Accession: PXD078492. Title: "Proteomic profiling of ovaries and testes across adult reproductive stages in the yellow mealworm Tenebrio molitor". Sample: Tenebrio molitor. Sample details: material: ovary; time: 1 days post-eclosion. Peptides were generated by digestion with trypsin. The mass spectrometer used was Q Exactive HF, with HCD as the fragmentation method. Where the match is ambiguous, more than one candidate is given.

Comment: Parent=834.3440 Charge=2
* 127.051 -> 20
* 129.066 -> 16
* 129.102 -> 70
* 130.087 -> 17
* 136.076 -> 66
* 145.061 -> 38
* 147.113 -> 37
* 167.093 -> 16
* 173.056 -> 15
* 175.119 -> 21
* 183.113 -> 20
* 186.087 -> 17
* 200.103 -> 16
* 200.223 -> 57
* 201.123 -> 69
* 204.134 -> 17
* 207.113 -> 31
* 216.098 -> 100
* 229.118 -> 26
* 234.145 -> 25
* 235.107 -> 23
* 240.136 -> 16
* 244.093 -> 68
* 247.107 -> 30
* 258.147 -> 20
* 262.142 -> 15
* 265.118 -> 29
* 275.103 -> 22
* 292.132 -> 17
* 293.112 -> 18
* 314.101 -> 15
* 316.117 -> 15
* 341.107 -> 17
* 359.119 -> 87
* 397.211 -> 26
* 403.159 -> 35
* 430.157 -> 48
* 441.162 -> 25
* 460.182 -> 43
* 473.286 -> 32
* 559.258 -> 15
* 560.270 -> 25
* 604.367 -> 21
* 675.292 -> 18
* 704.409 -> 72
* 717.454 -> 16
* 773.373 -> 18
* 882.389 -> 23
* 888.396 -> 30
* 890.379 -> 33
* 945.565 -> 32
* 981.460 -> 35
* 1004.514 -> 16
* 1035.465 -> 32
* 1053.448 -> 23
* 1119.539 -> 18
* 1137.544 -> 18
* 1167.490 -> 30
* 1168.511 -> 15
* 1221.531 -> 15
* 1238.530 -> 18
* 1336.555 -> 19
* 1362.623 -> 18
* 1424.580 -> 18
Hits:
1. [Carbamidomethyl]-DADAANYSQDYYSK (confidence 0.80)
2. D[Carbamidomethyl]ADAANYSQDYYSK (confidence 0.05)
Observed mass: 1666.673 Da
Fragment matches for the first candidate: 129.102 -> y1-H2O, 130.087 -> y1-NH3, 136.076 -> imm Y, 145.061 -> a1, 147.113 -> y1, 173.056 -> b1, 216.098 -> a2, 234.145 -> y2, 244.093 -> b2, 341.107 -> b3-H2O, 359.119 -> b3, 397.211 -> y3, 430.157 -> b4, 560.270 -> y4, 675.292 -> y5, 890.379 -> y7, 1053.448 -> y8, 1167.490 -> y9, 1238.530 -> y10, 1424.580 -> y12